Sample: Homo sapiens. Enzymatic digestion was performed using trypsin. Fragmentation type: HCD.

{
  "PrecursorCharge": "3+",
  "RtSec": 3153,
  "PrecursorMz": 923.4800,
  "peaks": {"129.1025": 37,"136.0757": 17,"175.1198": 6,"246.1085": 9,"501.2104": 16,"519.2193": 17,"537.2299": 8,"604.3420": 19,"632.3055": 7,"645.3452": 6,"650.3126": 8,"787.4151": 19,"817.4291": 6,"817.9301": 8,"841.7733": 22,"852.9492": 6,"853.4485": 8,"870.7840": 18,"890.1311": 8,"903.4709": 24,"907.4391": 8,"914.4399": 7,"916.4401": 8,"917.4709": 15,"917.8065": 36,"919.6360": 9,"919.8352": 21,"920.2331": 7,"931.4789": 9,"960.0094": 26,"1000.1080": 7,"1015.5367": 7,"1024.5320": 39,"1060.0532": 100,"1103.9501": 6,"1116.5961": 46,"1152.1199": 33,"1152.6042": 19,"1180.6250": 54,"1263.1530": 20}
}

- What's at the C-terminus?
  Arginine, i.e. R.

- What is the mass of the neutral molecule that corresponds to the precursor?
  The calculation (m/z − 1.00728) × 3 returns 2767.418 Da.

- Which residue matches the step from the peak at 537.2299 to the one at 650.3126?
  The interval measures 113.0827 and matches leucine or isoleucine (L/I), residue mass 113.0841.

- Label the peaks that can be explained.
  175.1198 (y1), 604.3420 (y6), 645.3452 (y12^2+), 817.4291 (y15^2+), 852.9492 (y16^2+), 903.4709 (y17^2+), 960.0094 (y18^2+), 1024.5320 (y19^2+), 1060.0532 (y20^2+), 1116.5961 (y21^2+), 1152.1199 (y22^2+), 1180.6250 (y23^2+), 841.7733 (y24^3+), 870.7840 (y25^3+), 246.1085 (b3), 537.2299 (b6), 650.3126 (b7), 1015.5367 (y19-H2O^2+), 519.2193 (b6-H2O), 632.3055 (b7-H2O), 917.4709 (precursor-H2O^3+), 917.8065 (precursor-NH3^3+), 136.0757 (immonium Y), 817.9301 (y15^2+ isotope), 853.4485 (y16^2+ isotope)

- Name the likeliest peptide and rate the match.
  TGSYGALAEITASKEGQKEKDTAGVTR [probable]